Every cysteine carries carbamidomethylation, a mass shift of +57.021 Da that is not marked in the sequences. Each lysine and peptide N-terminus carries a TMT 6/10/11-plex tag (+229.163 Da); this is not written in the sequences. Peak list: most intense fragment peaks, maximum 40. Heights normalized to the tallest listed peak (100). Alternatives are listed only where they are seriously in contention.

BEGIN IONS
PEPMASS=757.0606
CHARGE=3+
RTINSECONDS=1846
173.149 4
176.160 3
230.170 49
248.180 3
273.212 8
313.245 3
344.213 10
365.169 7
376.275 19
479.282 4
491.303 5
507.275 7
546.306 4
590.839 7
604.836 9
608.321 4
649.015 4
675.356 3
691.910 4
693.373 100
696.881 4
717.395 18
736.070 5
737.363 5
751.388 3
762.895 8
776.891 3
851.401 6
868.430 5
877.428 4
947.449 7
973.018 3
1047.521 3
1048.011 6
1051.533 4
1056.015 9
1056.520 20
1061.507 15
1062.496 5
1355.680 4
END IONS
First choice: NYTENKPSCPEDK
Certainty: very strong, 99%
Formula: C89[13C]12H160N21[15N]3O32S | Intensity explained: 44% | Backbone bonds with an ion: 10 of 12 | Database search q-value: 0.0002 | Taxon: Mus musculus | Measured neutral mass: 2268.160 Da | Stretches of unproven order: P7-S8, P10-E11
Peak labels: 230.170 intact tag; 344.213 b1; 376.275 y1; 479.282 a2; 491.303 y2; 507.275 b2; 604.836 b6^2+; 608.321 b3; 696.881 b8^2+; 717.395 y4; 737.363 b4; 751.388 precursor-17^3+; 776.891 b9^2+; 851.401 b5; 877.428 y5; 947.449 b12^2+; 1061.507 y7

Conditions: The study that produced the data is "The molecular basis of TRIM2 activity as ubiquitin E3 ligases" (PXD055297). The study's record names Homo sapiens and Mus musculus. Lysis, reduction/alkylation, SP3 trypsin digestion, TMT isobaric labelling, pooling, offline high pH reversed-phase fractionation; nanoLC C18 with DDA on Orbitrap Fusion Lumos, positive mode. The sample: method: TMT isobaric labelling, high pH reversed-phase fractionation, nanoLC-MS/MS DDA; fraction: fraction 10. Protease for the digest: trypsin. Note that fragmentation was by HCD.